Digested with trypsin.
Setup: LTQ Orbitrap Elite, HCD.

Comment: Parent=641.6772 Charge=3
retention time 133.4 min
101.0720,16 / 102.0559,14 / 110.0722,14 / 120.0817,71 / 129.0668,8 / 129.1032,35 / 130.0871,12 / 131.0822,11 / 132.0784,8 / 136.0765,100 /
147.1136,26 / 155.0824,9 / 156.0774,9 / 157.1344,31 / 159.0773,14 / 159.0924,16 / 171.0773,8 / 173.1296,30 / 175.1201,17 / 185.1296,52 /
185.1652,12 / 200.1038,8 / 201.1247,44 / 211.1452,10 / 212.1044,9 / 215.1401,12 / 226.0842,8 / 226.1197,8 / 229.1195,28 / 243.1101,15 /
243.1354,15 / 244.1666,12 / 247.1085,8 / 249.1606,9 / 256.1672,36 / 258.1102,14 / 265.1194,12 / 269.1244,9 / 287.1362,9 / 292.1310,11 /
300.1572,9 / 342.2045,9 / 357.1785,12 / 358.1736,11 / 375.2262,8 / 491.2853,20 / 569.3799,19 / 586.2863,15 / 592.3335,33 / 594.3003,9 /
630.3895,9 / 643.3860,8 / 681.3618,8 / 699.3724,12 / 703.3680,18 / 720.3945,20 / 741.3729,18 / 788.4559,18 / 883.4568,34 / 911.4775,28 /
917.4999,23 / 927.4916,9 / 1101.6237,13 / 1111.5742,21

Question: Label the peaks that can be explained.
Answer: 147.1136 y1+ +K, 491.2853 y5+, 592.3335 y6+ +T, 720.3945 y7+ +Q, 883.4568 y8+ +Y, 1111.5742 y10+ +DI, 159.0773 b2+ +AS, 287.1362 b4+ +AG, 358.1736 b5+ +A, 586.2863 b7+ +LD, 699.3724 b8+ +L, 927.4916 b10+ +ID, 129.1032 y1-H2O+, 130.0871 y1-NH3+, 703.3680 y7-NH3+, 212.1044 b3-H2O+, 269.1244 b4-H2O+, 681.3618 b8-H2O+, 131.0822 a2+, 200.1038 internal-AGA, 300.1572 internal-ALD, 342.2045 internal-LDL, 357.1785 internal-GALD, 101.0720 immonium Q, 136.0765 immonium Y

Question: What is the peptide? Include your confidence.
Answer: ASAGALDLIDIYQTGSSLK
ID confidence: near certain, 99%
Other possibilities: -

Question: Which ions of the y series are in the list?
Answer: y1, y5, y6, y7, y8 and y10.

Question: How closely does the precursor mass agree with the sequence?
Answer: Against the calculated m/z of 641.6738, the error is +5.2 ppm.

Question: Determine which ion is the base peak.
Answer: The signal at m/z 136.0765 is annotated immonium Y: the immonium ion of tyrosine.